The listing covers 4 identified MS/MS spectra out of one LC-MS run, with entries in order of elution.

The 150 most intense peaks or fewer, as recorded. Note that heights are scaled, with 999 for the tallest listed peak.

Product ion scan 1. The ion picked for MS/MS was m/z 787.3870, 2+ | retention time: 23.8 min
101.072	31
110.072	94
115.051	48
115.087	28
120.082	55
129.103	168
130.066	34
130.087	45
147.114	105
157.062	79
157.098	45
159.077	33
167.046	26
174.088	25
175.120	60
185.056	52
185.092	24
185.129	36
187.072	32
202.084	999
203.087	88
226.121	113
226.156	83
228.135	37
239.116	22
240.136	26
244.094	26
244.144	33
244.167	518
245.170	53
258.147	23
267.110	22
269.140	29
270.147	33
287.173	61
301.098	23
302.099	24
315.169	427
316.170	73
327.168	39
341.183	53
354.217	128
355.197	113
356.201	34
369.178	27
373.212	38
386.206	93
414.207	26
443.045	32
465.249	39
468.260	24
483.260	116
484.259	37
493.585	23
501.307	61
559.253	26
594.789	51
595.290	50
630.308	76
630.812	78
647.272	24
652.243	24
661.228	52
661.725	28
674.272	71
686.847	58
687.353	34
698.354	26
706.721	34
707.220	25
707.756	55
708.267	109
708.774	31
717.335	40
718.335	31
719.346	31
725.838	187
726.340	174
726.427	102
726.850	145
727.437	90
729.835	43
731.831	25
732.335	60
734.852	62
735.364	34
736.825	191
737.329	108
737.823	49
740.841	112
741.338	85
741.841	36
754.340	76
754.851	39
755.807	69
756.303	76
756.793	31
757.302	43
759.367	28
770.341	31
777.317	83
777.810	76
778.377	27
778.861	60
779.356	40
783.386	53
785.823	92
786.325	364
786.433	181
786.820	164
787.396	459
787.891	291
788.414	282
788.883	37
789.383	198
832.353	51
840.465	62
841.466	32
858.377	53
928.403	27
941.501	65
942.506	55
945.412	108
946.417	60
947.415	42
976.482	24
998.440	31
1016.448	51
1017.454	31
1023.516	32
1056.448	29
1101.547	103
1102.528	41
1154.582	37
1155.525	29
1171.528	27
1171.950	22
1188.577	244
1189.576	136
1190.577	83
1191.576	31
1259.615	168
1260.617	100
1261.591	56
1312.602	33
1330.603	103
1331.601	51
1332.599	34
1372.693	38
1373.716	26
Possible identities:
1. SNLASC(+57.02)TNPQKEPK, 0.99
Calculated mass: 1572.7566 Da
Bonds covered: 12 of 13
From protein: Gvp36p (GVP36, Q5A473)
Ion assignments: Imm-Q at 101.072, y1-H2O at 129.103, y1-NH3 at 130.087, y1 at 147.114, int(AS) at 159.077, a2 at 174.088, b2-NH3 at 185.056, int(LA) at 185.129, b2 at 202.084, b2 iso1 at 203.087, int(PQ) at 226.121, y2-H2O at 226.156, int(NL) at 228.135, int(KE-H2O) at 240.136, y2 at 244.167, y2 iso1 at 245.170, int(KE) at 258.147, a3 at 287.173, b3 at 315.169, b3 iso1 at 316.170, int(PQK) at 354.217, y3-H2O at 355.197, y3-H2O iso1 at 356.201, b4-NH3 at 369.178, y3 at 373.212, b4 at 386.206, int(NPQK) at 468.260, int(PQKE) at 483.260, int(PQKE) iso1 at 484.259, y4 at 501.307, y10²⁺ at 594.789, y10²⁺ iso1 at 595.290, y11²⁺ at 630.308, y11²⁺ iso1 at 630.812, y12²⁺ at 686.847, y12²⁺ iso1 at 687.353, y6 at 726.427, y6 iso1 at 727.437, y13-NH3²⁺ at 735.364, precursor-H2O²⁺ at 778.377, y7 at 840.465, y7 iso1 at 841.466, b9-NH3 at 928.403, y8 at 941.501, y8 iso1 at 942.506, b9 at 945.412, b9 iso1 at 946.417, b9 iso2 at 947.415, b10-NH3 at 1056.448, y9 at 1101.547, y10-NH3 at 1171.528, y10 at 1188.577, y10 iso1 at 1189.576, y10 iso2 at 1190.577, y10 iso3 at 1191.576, y11 at 1259.615, y11 iso1 at 1260.617, b12-H2O at 1312.602, b12 at 1330.603, b12 iso1 at 1331.601, b12 iso2 at 1332.599, y12 at 1372.693

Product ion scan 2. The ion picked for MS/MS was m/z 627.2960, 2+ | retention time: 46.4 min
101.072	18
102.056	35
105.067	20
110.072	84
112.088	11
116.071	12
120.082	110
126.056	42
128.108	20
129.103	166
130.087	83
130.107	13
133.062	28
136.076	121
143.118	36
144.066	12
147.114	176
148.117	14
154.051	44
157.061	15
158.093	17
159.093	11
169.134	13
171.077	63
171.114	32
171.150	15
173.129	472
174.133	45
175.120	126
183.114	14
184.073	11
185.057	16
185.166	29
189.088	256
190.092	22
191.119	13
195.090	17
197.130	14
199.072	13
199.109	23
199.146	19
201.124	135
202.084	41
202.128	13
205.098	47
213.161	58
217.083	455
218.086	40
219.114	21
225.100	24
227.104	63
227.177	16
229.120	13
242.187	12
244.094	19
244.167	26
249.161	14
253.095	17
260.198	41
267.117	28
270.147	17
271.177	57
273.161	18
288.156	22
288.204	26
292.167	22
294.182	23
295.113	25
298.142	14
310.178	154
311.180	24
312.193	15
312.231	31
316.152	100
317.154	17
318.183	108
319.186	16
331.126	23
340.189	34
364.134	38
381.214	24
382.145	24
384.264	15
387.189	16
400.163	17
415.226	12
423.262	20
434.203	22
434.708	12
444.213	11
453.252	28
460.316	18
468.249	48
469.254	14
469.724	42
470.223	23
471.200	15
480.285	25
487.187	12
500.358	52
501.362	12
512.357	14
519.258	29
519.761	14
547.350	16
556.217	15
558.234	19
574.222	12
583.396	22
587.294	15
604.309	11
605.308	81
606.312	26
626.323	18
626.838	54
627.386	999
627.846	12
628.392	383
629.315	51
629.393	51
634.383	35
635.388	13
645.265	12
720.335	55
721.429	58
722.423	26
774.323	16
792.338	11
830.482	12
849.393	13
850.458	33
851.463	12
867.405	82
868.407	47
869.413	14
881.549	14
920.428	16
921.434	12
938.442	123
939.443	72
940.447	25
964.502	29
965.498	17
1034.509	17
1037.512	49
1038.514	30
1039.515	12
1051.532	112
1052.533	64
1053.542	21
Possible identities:
1. SEVAFDHSSFK, 0.99
Calculated mass: 1252.5724 Da
Bonds covered: 9 of 10
From protein: Clathrin heavy chain (CHC1, A0A1D8PPS9)
Ion assignments: Imm-E at 102.056, Imm-H at 110.072, Imm-F at 120.082, y1-H2O at 129.103, y1-NH3 at 130.087, y1-H2O iso1 at 130.107, y1 at 147.114, y1 iso1 at 148.117, a2 at 189.088, a2 iso1 at 190.092, b2-H2O at 199.072, b2 at 217.083, b2 iso1 at 218.086, a3 at 288.156, y2 at 294.182, b3-H2O at 298.142, b3 at 316.152, b3 iso1 at 317.154, int(VAF) at 318.183, int(VAF) iso1 at 319.186, y3 at 381.214, b4 at 387.189, int(FDH) at 400.163, y7²⁺ at 434.203, y7²⁺ iso1 at 434.708, y4 at 468.249, y4 iso1 at 469.254, y8²⁺ at 469.724, y8²⁺ iso1 at 470.223, int(AFDH) at 471.200, y9²⁺ at 519.258, y9²⁺ iso1 at 519.761, y5-H2O at 587.294, y5 at 605.308, y5 iso1 at 606.312, y6 at 720.335, y7-H2O at 849.393, y7 at 867.405, y7 iso1 at 868.407, y7 iso2 at 869.413, y8-H2O at 920.428, y8-H2O iso1 at 921.434, y8 at 938.442, y8 iso1 at 939.443, y8 iso2 at 940.447, y9 at 1037.512, y9 iso1 at 1038.514, y9 iso2 at 1039.515

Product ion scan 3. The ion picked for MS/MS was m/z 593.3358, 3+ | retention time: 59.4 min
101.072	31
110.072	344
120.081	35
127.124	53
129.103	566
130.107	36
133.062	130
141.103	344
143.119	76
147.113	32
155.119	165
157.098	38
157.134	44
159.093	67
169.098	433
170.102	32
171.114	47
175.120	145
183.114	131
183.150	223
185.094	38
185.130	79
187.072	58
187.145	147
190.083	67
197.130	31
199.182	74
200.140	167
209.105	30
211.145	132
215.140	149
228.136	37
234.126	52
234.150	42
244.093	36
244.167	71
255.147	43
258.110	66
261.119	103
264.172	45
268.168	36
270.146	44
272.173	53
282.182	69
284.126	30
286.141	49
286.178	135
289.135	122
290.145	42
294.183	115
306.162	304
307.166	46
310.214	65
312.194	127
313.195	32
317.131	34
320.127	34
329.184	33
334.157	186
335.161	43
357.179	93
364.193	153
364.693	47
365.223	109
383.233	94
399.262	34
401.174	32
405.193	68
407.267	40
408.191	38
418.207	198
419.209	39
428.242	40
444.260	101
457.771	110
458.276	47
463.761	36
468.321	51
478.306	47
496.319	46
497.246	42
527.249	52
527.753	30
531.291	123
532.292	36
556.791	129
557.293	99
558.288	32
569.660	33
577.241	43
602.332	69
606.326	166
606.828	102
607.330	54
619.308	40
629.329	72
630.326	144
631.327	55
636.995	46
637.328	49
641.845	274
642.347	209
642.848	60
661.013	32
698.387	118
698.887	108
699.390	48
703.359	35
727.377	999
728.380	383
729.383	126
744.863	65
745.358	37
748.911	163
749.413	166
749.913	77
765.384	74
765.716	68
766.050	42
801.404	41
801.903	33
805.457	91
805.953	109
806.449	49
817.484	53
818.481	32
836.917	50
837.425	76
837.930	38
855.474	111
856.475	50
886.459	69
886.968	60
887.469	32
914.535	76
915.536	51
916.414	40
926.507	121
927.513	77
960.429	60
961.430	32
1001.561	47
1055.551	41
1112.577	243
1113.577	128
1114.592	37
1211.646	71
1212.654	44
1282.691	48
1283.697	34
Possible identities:
1. APLTIAVGEAKPGETAPR, 0.99
Calculated mass: 1776.9734 Da
Bonds covered: 15 of 17
From protein: Long-chain fatty acid-CoA ligase (FAA4, A0A1D8PU56)
Ion assignments: int(VG-CO) at 129.103, int(VG-CO) iso1 at 130.107, a2 at 141.103, int(AV-CO) at 143.119, int(VG) at 157.098, int(IA-CO) at 157.134, b2 at 169.098, b2 iso1 at 170.102, int(AV) at 171.114, y1 at 175.120, int(PL-CO) at 183.150, int(IA) at 185.130, int(GE) at 187.072, int(LT-CO) at 187.145, int(LT-H2O) at 197.130, int(AK) at 200.140, int(PL) at 211.145, int(LT) at 215.140, int(AVG) at 228.136, y2-NH3 at 255.147, int(GEA) at 258.110, b3-H2O at 264.172, int(TIA-H2O) at 268.168, int(TAP) at 270.146, y2 at 272.173, b3 at 282.182, int(PGE) at 284.126, int(VGE) at 286.141, int(TIA) at 286.178, int(PLT-H2O) at 294.183, int(PLT) at 312.194, int(PLT) iso1 at 313.195, int(EAK) at 329.184, int(AVGE) at 357.179, y7²⁺ at 364.193, y7²⁺ iso1 at 364.693, b4-H2O at 365.223, b4 at 383.233, int(LTIA) at 399.262, y8²⁺ at 428.242, y4 at 444.260, y9²⁺ at 463.761, a5 at 468.321, b5-H2O at 478.306, b5 at 496.319, y11²⁺ at 556.791, y11²⁺ iso1 at 557.293, y17³⁺ at 569.660, y12²⁺ at 606.326, y12²⁺ iso1 at 606.828, y12²⁺ iso2 at 607.330, y6 at 630.326, y6 iso1 at 631.327, y13²⁺ at 641.845, y13²⁺ iso1 at 642.347, y13²⁺ iso2 at 642.848, y14²⁺ at 698.387, y14²⁺ iso1 at 698.887, y14²⁺ iso2 at 699.390, y7 at 727.377, y7 iso1 at 728.380, y7 iso2 at 729.383, y15²⁺ at 748.911, y15²⁺ iso1 at 749.413, y15²⁺ iso2 at 749.913, y16²⁺ at 805.457, y16²⁺ iso1 at 805.953, y16²⁺ iso2 at 806.449, y8 at 855.474, y8 iso1 at 856.475, y9 at 926.507, y9 iso1 at 927.513, y10 at 1055.551, y11 at 1112.577, y11 iso1 at 1113.577, y12 at 1211.646, y12 iso1 at 1212.654, y13 at 1282.691, y13 iso1 at 1283.697

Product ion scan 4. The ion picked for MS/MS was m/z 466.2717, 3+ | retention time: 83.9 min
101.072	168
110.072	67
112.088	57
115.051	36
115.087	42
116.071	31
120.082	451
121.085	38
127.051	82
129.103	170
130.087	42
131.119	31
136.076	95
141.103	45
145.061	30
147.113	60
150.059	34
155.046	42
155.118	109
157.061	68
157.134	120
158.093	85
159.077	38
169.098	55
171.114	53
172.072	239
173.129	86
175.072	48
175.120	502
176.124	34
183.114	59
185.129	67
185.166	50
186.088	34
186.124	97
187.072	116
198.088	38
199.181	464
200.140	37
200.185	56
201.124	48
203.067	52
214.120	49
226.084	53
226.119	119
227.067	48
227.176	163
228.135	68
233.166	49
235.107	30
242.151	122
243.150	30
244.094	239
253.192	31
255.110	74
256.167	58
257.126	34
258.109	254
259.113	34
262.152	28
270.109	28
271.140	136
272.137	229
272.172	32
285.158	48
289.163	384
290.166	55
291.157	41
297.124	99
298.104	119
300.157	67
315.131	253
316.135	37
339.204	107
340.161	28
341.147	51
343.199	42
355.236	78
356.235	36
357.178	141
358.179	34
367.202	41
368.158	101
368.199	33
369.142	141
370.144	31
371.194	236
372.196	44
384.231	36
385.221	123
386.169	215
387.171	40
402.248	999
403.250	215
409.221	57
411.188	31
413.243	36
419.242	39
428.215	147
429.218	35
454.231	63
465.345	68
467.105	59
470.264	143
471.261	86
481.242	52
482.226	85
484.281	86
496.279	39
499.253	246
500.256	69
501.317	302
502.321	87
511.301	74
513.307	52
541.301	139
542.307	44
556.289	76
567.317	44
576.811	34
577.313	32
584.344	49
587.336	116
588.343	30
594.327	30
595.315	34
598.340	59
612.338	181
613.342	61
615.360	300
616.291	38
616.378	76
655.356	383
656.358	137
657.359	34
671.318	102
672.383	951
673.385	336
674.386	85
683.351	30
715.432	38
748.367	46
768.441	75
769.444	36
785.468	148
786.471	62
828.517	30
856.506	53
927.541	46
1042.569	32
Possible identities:
1. IIQDAAIGNVLNR, 0.99
Calculated mass: 1395.7834 Da
Bonds covered: 11 of 12
From protein: acetyl-CoA C-acyltransferase (FOX3, Q5AJ90)
Ion assignments: Imm-Q at 101.072, Imm-R-NH3 at 112.088, int(AI-CO) at 157.134, y1-NH3 at 158.093, int(DA-CO) at 159.077, int(IG) at 171.114, int(GN) at 172.072, y1 at 175.120, y1 iso1 at 176.124, int(AI) at 185.129, int(NV-CO) at 186.124, int(DA) at 187.072, a2 at 199.181, int(LN-CO) at 200.140, a2 iso1 at 200.185, int(NV) at 214.120, b2 at 227.176, int(LN) at 228.135, int(IQ) at 242.151, int(QD) at 244.094, int(AAI) at 256.167, int(DAA) at 258.109, int(DAA) iso1 at 259.113, int(GNV) at 271.140, y2-NH3 at 272.137, int(IGN) at 285.158, y2 at 289.163, y2 iso1 at 290.166, int(QDA) at 315.131, int(QDA) iso1 at 316.135, b3 at 355.236, int(IQD) at 357.178, int(IQD) iso1 at 358.179, int(DAAI) at 371.194, int(DAAI) iso1 at 372.196, y3-NH3 at 385.221, int(QDAA) at 386.169, int(QDAA) iso1 at 387.171, y3 at 402.248, y3 iso1 at 403.250, int(IQDA) at 428.215, int(IQDA) iso1 at 429.218, b4 at 470.264, y4 at 501.317, y4 iso1 at 502.321, a5 at 513.307, b5 at 541.301, b5 iso1 at 542.307, y11-H2O²⁺ at 576.811, y11-H2O²⁺ iso1 at 577.313, a6 at 584.344, b6-H2O at 594.327, b6-NH3 at 595.315, b6 at 612.338, b6 iso1 at 613.342, y5 at 615.360, y6-NH3 at 655.356, y6-NH3 iso1 at 656.358, y6-NH3 iso2 at 657.359, y6 at 672.383, y6 iso1 at 673.385, y6 iso2 at 674.386, y7-NH3 at 768.441, y7-NH3 iso1 at 769.444, y7 at 785.468, y7 iso1 at 786.471, y8 at 856.506, y9 at 927.541, y10 at 1042.569

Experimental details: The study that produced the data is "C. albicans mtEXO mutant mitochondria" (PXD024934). The sample was obtained from Candida albicans. The study examines how loss of the main mitochondrial RNA-degrading complex (mtEXO) changes the mitochondrial proteome of Candida albicans. Proteins from mitochondria isolated from mutant and control strains were compared by LC-MS/MS. Sample conditions: material: isolated mitochondria; extract: FASP trypsin digest. Digestion: trypsin. Measured on LTQ Orbitrap Elite (HCD).